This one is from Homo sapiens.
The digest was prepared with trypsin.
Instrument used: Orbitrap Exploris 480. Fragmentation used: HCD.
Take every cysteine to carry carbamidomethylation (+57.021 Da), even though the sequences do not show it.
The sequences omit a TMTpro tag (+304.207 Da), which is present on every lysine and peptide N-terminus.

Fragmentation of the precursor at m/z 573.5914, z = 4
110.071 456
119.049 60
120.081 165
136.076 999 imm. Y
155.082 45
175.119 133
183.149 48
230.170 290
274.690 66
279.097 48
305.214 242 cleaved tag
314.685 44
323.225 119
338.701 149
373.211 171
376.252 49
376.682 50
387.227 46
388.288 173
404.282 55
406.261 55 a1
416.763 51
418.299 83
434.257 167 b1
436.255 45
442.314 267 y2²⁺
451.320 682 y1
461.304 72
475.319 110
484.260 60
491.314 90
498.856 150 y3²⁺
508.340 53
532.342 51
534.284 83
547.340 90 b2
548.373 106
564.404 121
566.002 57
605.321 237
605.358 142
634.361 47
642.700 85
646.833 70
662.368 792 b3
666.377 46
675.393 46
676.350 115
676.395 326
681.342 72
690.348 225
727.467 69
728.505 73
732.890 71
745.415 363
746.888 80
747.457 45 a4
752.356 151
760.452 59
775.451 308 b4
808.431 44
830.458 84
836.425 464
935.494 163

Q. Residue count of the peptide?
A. 11 residues.

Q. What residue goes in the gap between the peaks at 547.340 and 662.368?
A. Measured gap 115.028 versus residue mass 115.027: a match to aspartate (D).

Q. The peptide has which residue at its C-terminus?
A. K, that is, lysine.

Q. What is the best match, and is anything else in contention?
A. ELDLYDNQIKK
How sure: 0.99

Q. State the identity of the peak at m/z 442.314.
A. The annotation at m/z 442.314 is y2²⁺, which stands for the last 2 residues (KK), charge 2+.

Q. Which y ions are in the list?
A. y1, y2 and y3.

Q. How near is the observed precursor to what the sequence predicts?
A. The error is +0.5 ppm, given a calculated m/z of 573.5911.